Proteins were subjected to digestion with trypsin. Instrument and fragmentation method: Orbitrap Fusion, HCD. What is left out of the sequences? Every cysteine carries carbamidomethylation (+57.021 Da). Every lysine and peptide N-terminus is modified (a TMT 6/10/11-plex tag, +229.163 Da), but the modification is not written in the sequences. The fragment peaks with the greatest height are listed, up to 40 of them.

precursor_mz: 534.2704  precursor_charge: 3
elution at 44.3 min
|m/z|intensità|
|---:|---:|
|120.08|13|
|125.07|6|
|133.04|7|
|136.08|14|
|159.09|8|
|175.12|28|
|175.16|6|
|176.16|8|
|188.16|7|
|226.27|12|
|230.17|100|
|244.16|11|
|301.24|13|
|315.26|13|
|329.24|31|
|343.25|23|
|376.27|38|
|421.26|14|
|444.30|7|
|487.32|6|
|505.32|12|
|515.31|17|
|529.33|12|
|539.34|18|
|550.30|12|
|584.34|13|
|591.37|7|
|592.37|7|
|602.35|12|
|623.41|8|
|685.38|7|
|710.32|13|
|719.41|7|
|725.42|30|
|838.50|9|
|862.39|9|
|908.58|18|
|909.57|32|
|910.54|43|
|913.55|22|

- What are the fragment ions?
  175.12 is y1; 421.26 is y3; 550.30 is y4; 710.32 is y5; 329.24 is b1; 515.31 is b2; 602.35 is b3; 584.34 is b3-H2O; 685.38 is b4-H2O; 301.24 is a1; 487.32 is a2; 120.08 is imm F; 133.04 is imm C(cam); 159.09 is imm W; 230.17 is intact tag

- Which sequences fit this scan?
  1) VWSTSTCEFVR (very strong)

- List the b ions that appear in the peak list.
  b1, b2 and b3.